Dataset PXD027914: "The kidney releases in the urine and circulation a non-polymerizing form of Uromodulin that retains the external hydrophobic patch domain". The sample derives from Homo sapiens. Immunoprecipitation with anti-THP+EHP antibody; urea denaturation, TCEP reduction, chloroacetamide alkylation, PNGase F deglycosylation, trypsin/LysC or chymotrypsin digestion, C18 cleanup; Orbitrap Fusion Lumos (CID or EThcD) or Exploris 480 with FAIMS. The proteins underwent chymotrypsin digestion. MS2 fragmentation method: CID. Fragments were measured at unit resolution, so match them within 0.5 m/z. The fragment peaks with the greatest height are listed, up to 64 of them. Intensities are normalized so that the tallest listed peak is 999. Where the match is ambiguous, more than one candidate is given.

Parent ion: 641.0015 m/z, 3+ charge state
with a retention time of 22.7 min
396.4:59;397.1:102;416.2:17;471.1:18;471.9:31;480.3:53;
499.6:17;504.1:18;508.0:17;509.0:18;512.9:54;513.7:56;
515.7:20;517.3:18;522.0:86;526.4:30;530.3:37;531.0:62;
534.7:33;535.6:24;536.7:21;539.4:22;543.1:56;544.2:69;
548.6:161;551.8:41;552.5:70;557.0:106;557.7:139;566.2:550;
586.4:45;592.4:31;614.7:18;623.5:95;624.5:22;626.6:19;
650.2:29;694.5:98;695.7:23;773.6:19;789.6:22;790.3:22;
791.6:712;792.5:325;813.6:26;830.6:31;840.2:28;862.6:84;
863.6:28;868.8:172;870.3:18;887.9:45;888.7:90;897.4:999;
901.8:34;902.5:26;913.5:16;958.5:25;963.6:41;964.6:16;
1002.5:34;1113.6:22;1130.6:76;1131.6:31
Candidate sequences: {"KGGTSREGGQTAPASTRLF": 0.99}
Modified residues: none
Formula: C80H133N27O28
Monoisotopic mass: 1919.9813 Da
Precursor mass error: +0.7 ppm
Explained intensity: 68%
Protein's organism: Homo sapiens
Residues whose order the peaks leave open: S5-G9, S15-R17, L18-F19
What each peak is:
- 548.6: b17+++
- 557.0: b12-H2O++
- 566.2: b12++
- 623.5: y5
- 624.5: y5 M+1
- 694.5: y6
- 695.7: y6 M+1
- 789.6: y15++
- 791.6: y7
- 792.5: y7 M+1
- 830.6: b9
- 840.2: y16++
- 862.6: y8
- 863.6: y8 M+1
- 868.8: y17++
- 897.4: y18++
- 963.6: y9
- 964.6: y9 M+1
- 1130.6: b12
- 1131.6: b12 M+1